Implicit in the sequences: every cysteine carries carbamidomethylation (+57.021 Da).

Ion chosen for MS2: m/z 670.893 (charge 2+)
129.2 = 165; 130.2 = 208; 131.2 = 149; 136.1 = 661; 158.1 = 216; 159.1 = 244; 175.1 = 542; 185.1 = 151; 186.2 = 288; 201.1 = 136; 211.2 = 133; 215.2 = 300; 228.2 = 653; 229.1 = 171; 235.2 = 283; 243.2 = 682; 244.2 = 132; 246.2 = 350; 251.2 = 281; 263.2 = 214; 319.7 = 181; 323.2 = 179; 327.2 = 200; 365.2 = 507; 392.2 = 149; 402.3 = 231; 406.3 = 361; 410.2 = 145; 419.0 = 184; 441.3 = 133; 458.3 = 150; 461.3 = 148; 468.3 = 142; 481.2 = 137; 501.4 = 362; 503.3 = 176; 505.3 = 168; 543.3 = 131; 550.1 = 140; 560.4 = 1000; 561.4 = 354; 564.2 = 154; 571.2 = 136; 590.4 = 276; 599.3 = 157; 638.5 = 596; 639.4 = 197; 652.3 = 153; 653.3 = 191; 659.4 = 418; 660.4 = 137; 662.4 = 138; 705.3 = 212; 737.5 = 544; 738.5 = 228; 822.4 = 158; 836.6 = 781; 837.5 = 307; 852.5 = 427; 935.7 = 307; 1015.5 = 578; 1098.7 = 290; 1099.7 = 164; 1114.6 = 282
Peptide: LEYVVVHVGGIR (prob. 0.99)
Formula: C62H101N17O16
Explained intensity: 42%
Bonds covered: 8 of 11
Protein's organism: Trypanosoma brucei
Neutral mass: 1339.771 Da
Order taken from the database: L1-E2, G9-I11
Fragment annotation: y1 (175.1), y4 (402.3), y5 (501.4), y6 (638.5), y7 (737.5), y8 (836.6), y8(2+) (419.0), y9 (935.7), y10 (1098.7), y10(2+) (550.1), b2 (243.2), b3 (406.3), b4 (505.3), y1-NH3 (158.1), y3-H2O (327.2), b7-H2O (822.4), a2 (215.2), imm. Y (136.1), y6 13C (639.4), y7 13C (738.5), y8 13C (837.5), y10 13C (1099.7)

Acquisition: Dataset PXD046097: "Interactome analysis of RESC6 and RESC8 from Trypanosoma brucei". This one is from Trypanosoma brucei. Recorded for this sample: strain: procyclic form 29-13; material: mitochondrial extract; extract: streptavidin pulldown of biotinylated proteins; genotype: RESC8-TurboID, RESC14 RNAi. Protease for the digest: trypsin. Recorded with HCD fragmentation (instrument: Orbitrap Fusion Lumos). Low-resolution MS/MS; allow 0.5 m/z on fragment masses.